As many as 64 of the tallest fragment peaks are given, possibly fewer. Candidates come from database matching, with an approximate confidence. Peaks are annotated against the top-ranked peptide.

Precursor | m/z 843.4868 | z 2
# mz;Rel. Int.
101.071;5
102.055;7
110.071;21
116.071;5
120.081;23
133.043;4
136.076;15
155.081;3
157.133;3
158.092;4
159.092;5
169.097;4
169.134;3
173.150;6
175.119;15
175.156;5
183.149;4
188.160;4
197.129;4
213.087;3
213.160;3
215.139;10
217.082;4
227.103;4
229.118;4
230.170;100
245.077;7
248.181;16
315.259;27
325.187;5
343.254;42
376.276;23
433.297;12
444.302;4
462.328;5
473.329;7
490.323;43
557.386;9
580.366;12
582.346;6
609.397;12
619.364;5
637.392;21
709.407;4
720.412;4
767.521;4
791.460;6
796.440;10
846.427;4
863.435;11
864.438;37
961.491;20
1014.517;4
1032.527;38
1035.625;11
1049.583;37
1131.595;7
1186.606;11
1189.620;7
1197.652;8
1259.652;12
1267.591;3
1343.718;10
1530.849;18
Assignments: y1 +K(+229.16) (376.276); y2 +G (433.297); y3 +F (580.366); y4 +E (709.407); y5 +S (796.440); y8 +PGV (1049.583); y10 +FF (1343.718); b1 +(+229.16)-I (343.254); b2 +F (490.323); b3 +F (637.392); b5 +PG (791.460); a1 (315.259); a2 (462.328); a3 (609.397); imm. E (102.055); imm. F (120.081); intact tag (230.170)
Potential peptides:
  (+229.16)-IFFPGVSEFGK(+229.16), probability 99%
Theoretical neutral mass: 1684.9594 Da; Intensity explained: 50%; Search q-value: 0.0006; Species: Homo sapiens; Measured neutral mass: 1684.959 Da; Order not fixed by the main ion series: P4-G5

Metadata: Sampled organism(s): Homo sapiens. The sample: material: esophageal biopsy; multiplexed: Barrett's esophagus, paired adjacent normal and non-Barrett's control biopsies. Cleaved with trypsin. Run on Q Exactive HF-X. Fragment m/z values are singly charged equivalents where a charge could be assigned, and as recorded otherwise.